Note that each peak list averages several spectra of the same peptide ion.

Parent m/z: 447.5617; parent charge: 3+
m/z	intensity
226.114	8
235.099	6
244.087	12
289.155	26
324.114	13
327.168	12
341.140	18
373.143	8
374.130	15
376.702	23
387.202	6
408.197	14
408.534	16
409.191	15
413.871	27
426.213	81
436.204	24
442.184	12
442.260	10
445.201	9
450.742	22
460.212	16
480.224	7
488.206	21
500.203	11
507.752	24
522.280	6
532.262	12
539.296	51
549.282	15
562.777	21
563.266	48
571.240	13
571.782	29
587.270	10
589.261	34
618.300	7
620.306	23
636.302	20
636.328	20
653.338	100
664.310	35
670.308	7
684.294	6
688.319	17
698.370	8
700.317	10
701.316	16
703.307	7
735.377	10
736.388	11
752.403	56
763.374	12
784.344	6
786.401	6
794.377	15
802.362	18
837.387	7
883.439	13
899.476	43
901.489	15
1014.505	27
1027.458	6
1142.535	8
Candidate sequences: {"TPQDFVNLHNR": 0.99}
PTMs: none
Molecular formula: C58H89N19O18
Bond coverage: 9 of 10
Residues the ladder does not order: N10-R11
Interpreted peaks:
internal-PQ	226.114
internal-QD	244.087
y2	289.155
b3	327.168
internal-PQD	341.140
y6^2+	376.702
y3-NH3	409.191
y10^3+	413.871
y3	426.213
b4	442.184
internal-PQDF	488.206
y8^2+	507.752
y4-NH3	522.280
y4	539.296
y9-H2O^2+	562.777
y9-NH3^2+	563.266
b5-H2O	571.240
y9^2+	571.782
internal-PQDFV	587.270
b5	589.261
y10^2+	620.306
y5-NH3	636.302
y5	653.338
b6-H2O	670.308
b6	688.319
internal-PQDFVN	701.316
y6-NH3	735.377
y6	752.403
b7-H2O	784.344
b7	802.362
y7	899.476
y8	1014.505
y9	1142.535

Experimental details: organism=Zea mays. MS2 fragmentation method: CID.